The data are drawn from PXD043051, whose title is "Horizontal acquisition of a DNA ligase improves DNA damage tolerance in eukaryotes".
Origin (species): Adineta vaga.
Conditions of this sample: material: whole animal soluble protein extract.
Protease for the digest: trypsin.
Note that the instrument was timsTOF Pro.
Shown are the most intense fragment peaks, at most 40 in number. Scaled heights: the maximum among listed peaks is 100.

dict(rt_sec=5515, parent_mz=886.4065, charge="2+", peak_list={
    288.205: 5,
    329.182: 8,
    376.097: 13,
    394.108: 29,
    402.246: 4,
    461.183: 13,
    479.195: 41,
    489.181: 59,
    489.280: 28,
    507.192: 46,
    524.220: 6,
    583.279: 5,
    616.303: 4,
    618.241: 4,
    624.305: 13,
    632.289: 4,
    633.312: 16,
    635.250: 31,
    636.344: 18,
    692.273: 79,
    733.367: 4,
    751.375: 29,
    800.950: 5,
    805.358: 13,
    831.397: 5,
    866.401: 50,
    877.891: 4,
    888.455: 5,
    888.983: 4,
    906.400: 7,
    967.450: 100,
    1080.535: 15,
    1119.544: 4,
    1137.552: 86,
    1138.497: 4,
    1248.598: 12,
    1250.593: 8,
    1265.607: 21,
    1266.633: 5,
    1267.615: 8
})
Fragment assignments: y2 (288.205); internal SIQ (329.182); b3-H2O (376.097); b3 (394.108); y3 (402.246); a4 (479.195); b4-H2O (489.181); y4 (489.280); b4 (507.192); y11-H2O++ (624.305); y11++ (633.312); b5 (635.250); y5 (636.344); b6 (692.273); y13++ (733.367); y6 (751.375); b7 (805.358); y7 (866.401); precursor-NH3++ (877.891); b8 (906.400); y8 (967.450); y9 (1080.535); y10-H2O (1119.544); y10 (1137.552); y11-NH3 (1248.598); y11 (1265.607)
Best match: C[+39.9949]YSIQGLTDDFSNLR - 0.70